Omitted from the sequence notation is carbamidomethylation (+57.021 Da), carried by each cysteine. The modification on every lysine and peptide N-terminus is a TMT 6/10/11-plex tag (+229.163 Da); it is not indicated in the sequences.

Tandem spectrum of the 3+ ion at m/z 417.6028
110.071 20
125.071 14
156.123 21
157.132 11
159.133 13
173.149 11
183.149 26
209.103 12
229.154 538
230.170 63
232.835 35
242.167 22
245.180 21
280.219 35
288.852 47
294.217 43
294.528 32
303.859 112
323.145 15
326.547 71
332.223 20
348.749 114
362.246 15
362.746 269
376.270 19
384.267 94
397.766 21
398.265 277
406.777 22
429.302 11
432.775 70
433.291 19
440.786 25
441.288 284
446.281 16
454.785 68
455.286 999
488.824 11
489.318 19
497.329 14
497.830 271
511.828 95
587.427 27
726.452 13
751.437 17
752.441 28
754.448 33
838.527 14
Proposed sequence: KHANIPL
Estimated confidence: very strong, 98%
Mods: only the fixed ones
Monoisotopic mass: 1249.7912 Da
Precursor error: -3.7 ppm
Share of listed intensity explained: 59%
From protein: Propionyl-CoA carboxylase beta chain, mitochondrial (Pccb, Q99MN9)
Location: 535-541
Measured neutral mass: 1249.787 Da
Labelled peaks: immonium H (110.07) | internal HA (209.10) | y2 (229.15) | whole tag (230.17) | b1^2 (294.22) | internal HAN (323.15) | b2^2 (362.75) | b3^2 (398.27) | b4-18^2 (446.28) | b4^2 (455.29) | b5^2 (511.83) | b1 (587.43)

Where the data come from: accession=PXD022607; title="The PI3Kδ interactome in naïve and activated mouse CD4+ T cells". The sample is from Mus musculus. The sample: material: CD4+ T cell blasts; extract: streptavidin affinity purification; mixed: p110δ-AviTag vs control pull-down, unstimulated vs TCR-stimulated. Digestion enzyme: trypsin. The instrument in this experiment was Q Exactive Plus; ions were fragmented by HCD.